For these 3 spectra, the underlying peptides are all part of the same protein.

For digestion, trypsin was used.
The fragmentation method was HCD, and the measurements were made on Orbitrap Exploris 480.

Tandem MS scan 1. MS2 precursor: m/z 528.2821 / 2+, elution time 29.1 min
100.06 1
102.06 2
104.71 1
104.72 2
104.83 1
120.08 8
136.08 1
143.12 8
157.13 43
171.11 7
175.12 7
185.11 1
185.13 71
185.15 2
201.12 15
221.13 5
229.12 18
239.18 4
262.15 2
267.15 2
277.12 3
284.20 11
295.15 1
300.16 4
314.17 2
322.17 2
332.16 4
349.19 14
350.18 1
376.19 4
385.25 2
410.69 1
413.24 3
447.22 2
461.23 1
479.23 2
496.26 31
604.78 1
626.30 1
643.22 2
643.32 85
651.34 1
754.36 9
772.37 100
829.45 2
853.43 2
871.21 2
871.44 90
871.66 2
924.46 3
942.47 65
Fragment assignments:
| m/z | ion |
|---|---|
| 175.12 | y1 |
| 262.15 | y2 |
| 349.19 | y3 |
| 496.26 | y4 |
| 643.32 | y5 |
| 322.17 | y5(2+) |
| 772.37 | y6 |
| 871.44 | y7 |
| 942.47 | y8 |
| 185.13 | b2 |
| 284.20 | b3 |
| 413.24 | b4 |
| 332.16 | y3-NH3 |
| 479.23 | y4-NH3 |
| 626.30 | y5-NH3 |
| 754.36 | y6-H2O |
| 853.43 | y7-H2O |
| 924.46 | y8-H2O |
| 157.13 | a2 |
| 385.25 | a4 |
| 143.12 | int AV-CO |
| 171.11 | int AV |
| 201.12 | int VE-CO |
| 229.12 | int VE |
| 267.15 | int FF-CO |
| 277.12 | int EF |
| 295.15 | int FF |
| 300.16 | int AVE |
| 376.19 | int VEF |
| 447.22 | int AVEF |
| 102.06 | imm(E) |
| 120.08 | imm(F) |
Likeliest peptide: IAVEFFSSR
Confidence: 99%

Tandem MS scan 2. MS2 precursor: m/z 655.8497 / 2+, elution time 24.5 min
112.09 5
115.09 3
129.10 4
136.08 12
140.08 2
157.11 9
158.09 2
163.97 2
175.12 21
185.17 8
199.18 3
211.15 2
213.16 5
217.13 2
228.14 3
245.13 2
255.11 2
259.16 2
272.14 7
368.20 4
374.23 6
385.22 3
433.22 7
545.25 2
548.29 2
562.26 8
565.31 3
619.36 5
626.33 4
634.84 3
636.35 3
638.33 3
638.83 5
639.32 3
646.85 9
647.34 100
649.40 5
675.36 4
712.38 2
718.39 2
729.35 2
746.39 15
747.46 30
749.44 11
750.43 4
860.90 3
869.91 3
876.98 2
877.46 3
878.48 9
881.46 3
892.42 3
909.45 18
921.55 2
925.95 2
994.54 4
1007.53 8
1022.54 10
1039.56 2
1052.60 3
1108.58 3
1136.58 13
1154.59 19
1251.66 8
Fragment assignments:
| m/z | ion |
|---|---|
| 175.12 | y1 |
| 565.31 | y4 |
| 636.35 | y5 |
| 749.44 | y6 |
| 878.48 | y7 |
| 1007.53 | y8 |
| 1154.59 | y9 |
| 433.22 | b3 |
| 562.26 | b4 |
| 675.36 | b5 |
| 746.39 | b6 |
| 909.45 | b7 |
| 1022.54 | b8 |
| 1136.58 | b9 |
| 157.11 | y1-H2O |
| 158.09 | y1-NH3 |
| 272.14 | y2-NH3 |
| 385.22 | y3-NH3 |
| 548.29 | y4-NH3 |
| 545.25 | b4-NH3 |
| 718.39 | a6 |
| 881.46 | a7 |
| 994.54 | a8 |
| 1108.58 | a9 |
| 646.85 | parent-H2O(2+) |
| 647.34 | parent-NH3(2+) |
| 228.14 | int LN |
| 112.09 | imm(R-NH3) |
| 136.08 | imm(Y) |
Likeliest peptide: RFEELAYLNR
Confidence: 99%

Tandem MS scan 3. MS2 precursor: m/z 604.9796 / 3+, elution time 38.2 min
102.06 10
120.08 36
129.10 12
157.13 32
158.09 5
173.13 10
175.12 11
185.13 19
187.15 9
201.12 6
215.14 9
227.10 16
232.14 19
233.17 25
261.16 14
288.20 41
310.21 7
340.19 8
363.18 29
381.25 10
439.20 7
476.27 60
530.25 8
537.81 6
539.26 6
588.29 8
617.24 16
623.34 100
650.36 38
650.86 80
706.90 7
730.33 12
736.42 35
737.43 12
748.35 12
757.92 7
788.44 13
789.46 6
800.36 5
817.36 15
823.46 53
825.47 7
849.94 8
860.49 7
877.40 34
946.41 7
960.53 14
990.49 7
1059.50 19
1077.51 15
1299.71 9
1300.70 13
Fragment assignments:
| m/z | ion |
|---|---|
| 175.12 | y1 |
| 232.14 | y2 |
| 363.18 | y3 |
| 476.27 | y4 |
| 623.34 | y5 |
| 736.42 | y6 |
| 823.46 | y7 |
| 261.16 | b2 |
| 748.35 | b6 |
| 877.40 | b7 |
| 439.20 | b7(2+) |
| 990.49 | b8 |
| 1077.51 | b9 |
| 539.26 | b9(2+) |
| 158.09 | y1-NH3 |
| 1059.50 | b9-H2O |
| 530.25 | b9-H2O(2+) |
| 233.17 | a2 |
| 173.13 | int LS-CO |
| 201.12 | int LS |
| 102.06 | imm(E) |
| 120.08 | imm(F) |
Likeliest peptide: FIKDDEELSLFLMGR
Confidence: 99%

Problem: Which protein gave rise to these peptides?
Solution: DNA gyrase subunit B (gyrB, A0A4V0YQB4, Solidesulfovibrio carbinolicus).

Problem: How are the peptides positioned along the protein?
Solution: RFEELAYLNR (193-202), FIKDDEELSLFLMGR (555-569), IAVEFFSSR (676-684).

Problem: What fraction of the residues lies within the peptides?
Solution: The sequence coverage is 34 of 804 residues, equal to 4%.